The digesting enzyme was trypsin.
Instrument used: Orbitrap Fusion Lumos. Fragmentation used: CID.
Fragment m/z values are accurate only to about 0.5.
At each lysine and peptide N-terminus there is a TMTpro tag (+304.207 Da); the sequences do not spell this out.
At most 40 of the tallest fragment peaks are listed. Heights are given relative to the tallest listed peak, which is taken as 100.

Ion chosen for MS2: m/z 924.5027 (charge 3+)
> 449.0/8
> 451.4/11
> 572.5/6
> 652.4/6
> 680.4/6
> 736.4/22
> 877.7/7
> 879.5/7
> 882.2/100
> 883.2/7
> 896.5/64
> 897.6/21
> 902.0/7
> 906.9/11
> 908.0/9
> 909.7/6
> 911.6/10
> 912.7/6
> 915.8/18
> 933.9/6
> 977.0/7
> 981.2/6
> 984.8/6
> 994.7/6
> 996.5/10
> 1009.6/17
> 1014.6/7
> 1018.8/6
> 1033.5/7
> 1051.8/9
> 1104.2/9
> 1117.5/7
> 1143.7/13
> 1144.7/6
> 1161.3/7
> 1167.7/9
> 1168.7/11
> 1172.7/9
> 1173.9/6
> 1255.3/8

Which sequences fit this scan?
* TSQDFLFSQLQYLPFSNK (secure, 99%)

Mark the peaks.
b12++ 882.2
y5 896.5
b4 736.4
y5 isotope 897.6
y6 1009.6
b7 1143.7
y1 451.4
b6 996.5
y7 1172.7
b16++ 1104.2
b15-H2O++ 1051.8
y5++ 449.0
b17++ 1161.3
b7 isotope 1144.7
y7 isotope 1173.9
y14++ 1018.8
y3 652.4

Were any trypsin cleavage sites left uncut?
Missed sites: 0.

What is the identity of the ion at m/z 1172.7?
The ion observed at m/z 1172.7 is y7. It represents the last 7 residues (YLPFSNK), charge 1+.

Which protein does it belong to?
Nuclear pore complex protein Nup205 (NUP205, Q92621), residues 1086 to 1103.